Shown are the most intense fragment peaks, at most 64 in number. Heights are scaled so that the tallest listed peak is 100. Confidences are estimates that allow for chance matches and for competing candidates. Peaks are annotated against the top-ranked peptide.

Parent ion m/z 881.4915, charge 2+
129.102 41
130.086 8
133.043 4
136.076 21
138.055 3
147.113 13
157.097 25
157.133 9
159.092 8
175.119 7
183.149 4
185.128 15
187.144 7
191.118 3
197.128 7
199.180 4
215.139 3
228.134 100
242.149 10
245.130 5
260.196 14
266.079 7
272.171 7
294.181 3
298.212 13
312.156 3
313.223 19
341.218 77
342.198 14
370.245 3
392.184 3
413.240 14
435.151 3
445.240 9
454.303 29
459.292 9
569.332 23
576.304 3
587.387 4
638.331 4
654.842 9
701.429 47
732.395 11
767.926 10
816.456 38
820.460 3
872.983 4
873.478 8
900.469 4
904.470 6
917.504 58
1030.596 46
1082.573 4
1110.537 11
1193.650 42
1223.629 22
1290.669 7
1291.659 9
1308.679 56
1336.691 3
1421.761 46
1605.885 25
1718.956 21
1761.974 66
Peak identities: immonium Y at 136.08, a(2) at 157.13, y(1) at 175.12, b(2) at 185.13, b(3) at 298.21, y(6) at 638.33, prec-NH3++ at 872.98, y(10) at 1110.54, y(11) at 1223.63, y(12) at 1336.69, prec at 1761.97
Top candidate: ALIQILTELEYSGVGR, 90%
Mods: none
Formula: C79H132N20O25
Monoisotopic mass: 1760.9672 Da
From protein: Serine/threonine-protein kinase TOR (NEMVEDRAFT_v1g162805, A7RU99)
Observed mass: 1760.968 Da
Order taken from the database: A1-L2, T7-E10, Y11-G15

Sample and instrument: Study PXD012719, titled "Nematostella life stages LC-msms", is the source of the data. Material from Nematostella vectensis was analysed. The proteins had been digested by trypsin. Measurements were performed with Q Exactive as the instrument. Fragment m/z values are singly charged equivalents where a charge could be assigned, and as recorded otherwise.